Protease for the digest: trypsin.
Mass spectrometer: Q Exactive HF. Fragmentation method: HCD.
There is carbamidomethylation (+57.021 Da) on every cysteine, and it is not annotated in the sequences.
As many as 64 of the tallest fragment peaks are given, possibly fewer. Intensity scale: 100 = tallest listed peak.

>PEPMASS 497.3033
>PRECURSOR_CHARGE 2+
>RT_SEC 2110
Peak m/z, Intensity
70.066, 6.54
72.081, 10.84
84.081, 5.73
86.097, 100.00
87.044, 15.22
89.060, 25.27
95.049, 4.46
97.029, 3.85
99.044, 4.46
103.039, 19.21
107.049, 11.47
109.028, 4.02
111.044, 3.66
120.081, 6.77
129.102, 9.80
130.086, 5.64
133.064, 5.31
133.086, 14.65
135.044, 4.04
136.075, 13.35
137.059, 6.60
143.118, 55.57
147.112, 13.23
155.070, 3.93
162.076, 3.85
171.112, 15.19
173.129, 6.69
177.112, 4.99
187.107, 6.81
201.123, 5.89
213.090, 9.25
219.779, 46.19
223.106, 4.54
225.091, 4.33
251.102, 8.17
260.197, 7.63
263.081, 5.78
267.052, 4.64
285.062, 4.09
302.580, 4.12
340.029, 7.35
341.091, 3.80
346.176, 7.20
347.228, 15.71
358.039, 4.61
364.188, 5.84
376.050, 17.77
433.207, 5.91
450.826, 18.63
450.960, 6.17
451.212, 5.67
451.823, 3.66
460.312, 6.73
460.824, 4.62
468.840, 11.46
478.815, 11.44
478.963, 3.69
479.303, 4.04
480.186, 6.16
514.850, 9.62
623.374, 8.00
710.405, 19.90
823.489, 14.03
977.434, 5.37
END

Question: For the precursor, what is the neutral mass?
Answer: Take the m/z, subtract 1.00728, multiply what remains by 2, and you get 992.592 Da.

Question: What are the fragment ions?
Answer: [(84.081, "imm K-NH3"), (86.097, "imm L/I"), (129.102, "y1-H2O+"), (130.086, "y1-NH3+"), (136.075, "imm Y"), (143.118, "a2+"), (147.112, "y1+"), (171.112, "b2+"), (260.197, "y2+"), (346.176, "int. LSY-H2O"), (347.228, "y3+"), (364.188, "int. LSY"), (460.312, "y4+"), (623.374, "y5+"), (710.405, "y6+"), (823.489, "y7+")]

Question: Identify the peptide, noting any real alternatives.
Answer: GLLSYLSLK, probability 99%

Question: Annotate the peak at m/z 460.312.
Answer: The ion y4+ gives the peak at m/z 460.312; it corresponds to the last 4 residues (LSLK), charge 1+.

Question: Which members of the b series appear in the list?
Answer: b2.

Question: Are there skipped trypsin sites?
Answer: Zero missed sites.